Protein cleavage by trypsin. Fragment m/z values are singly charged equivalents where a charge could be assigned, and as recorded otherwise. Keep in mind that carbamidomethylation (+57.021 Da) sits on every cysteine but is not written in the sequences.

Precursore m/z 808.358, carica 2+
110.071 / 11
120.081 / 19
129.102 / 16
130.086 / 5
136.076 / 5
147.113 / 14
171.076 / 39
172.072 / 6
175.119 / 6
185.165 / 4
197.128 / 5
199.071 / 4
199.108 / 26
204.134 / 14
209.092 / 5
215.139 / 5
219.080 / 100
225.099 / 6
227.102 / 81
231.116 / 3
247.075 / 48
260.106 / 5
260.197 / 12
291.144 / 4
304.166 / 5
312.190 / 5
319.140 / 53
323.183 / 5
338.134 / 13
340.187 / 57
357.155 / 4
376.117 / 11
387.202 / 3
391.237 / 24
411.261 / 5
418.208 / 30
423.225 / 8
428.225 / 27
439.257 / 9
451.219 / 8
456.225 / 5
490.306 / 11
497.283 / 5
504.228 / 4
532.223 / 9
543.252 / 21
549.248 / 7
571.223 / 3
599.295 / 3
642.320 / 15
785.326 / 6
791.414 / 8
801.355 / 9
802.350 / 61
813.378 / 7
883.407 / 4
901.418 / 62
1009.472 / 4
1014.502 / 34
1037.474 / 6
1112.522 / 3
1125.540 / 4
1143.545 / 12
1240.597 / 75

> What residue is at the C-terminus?
K, lysine.

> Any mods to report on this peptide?
No reportable modification.

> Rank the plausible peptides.
DMEPEIVCVDSHGK (confident)

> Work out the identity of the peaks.
a2+ = 219.080, int. EP = 227.102, y11+ = 1240.597, y8+ = 901.418, y7+ = 802.350, int. PEI = 340.187, b2+ = 247.075, y9+ = 1014.502, y4+ = 428.225, int. EP-CO = 199.108, y5+ = 543.252, y1-H2O+ = 129.102, y6+ = 642.320, y2+ = 204.134, y1+ = 147.113, y10+ = 1143.545, imm. H = 110.071, b3+ = 376.117, int. PEIV = 439.257, int. SH = 225.099, y7-NH3+ = 785.326, int. EP-H2O = 209.092, y1-NH3+ = 130.086, int. VC = 260.106, y3-H2O+ = 323.183, y8-H2O+ = 883.407, y10-H2O+ = 1125.540

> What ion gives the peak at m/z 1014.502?
m/z 1014.502, ion y9+, the last 9 residues (IVCVDSHGK), charge 1+.

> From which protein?
Exosome complex component RRP40 (LOC126912489, A0A2H1WJT5, Spodoptera frugiperda), residues 129 to 142; number of other genes with the same peptide: 1.

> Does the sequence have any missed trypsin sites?
None were missed.

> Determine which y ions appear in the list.
y1, y2, y4, y5, y6, y7, y8, y9, y10 and y11.